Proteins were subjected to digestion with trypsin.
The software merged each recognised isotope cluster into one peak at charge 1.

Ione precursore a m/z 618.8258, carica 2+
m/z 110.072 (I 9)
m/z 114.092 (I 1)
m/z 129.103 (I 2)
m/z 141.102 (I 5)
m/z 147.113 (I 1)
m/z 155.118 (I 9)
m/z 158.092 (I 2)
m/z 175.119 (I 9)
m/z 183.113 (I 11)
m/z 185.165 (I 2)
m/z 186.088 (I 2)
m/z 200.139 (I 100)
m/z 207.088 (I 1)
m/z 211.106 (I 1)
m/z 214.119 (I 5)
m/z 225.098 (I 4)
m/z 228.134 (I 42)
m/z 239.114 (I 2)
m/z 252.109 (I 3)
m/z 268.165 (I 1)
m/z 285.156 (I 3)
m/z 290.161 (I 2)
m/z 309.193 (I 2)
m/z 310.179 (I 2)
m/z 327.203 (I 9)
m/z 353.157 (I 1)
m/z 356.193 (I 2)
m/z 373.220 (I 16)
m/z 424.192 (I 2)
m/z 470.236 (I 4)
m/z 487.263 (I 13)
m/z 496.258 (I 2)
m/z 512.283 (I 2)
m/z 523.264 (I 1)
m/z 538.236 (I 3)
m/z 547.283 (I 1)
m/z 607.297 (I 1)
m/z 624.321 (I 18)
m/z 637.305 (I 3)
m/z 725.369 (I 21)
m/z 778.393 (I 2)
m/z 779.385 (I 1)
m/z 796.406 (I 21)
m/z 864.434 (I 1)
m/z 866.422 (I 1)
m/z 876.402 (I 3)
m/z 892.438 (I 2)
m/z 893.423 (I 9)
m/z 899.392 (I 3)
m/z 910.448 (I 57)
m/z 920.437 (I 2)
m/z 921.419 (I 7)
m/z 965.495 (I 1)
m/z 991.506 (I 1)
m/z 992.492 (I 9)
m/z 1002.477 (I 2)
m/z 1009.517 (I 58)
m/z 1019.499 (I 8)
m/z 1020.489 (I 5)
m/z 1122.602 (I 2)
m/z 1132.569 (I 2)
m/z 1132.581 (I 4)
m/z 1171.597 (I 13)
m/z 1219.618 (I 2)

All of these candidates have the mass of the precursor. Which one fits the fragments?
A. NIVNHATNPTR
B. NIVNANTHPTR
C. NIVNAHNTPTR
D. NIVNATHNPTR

Candidate D. b and y ions that find a matching peak: 10 for A, 11 for B, 11 for C and 13 for D.

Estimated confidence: very strong, 99%
Assigned peaks: 110.072 is Imm-H, 158.092 is y1-NH3, 175.119 is y1, 186.088 is internal NA, 200.139 is a2, 211.106 is b2-NH3, 214.119 is internal VN, 228.134 is b2, 239.114 is internal TH, 252.109 is internal HN, 285.156 is internal VNA, 309.193 is b3-H2O, 310.179 is b3-NH3, 327.203 is b3, 353.157 is internal THN, 356.193 is y3-NH3, 373.220 is y3, 424.192 is internal NATH, 470.236 is y4-NH3, 487.263 is y4, 496.258 is y9-H2O 2+, 512.283 is b5, 607.297 is y5-NH3, 624.321 is y5, 725.369 is y6, 778.393 is y7-H2O, 779.385 is y7-NH3, 796.406 is y7, 864.434 is b8, 892.438 is y8-H2O, 893.423 is y8-NH3, 910.448 is y8, 991.506 is y9-H2O, 992.492 is y9-NH3, 1009.517 is y9, 1122.602 is y10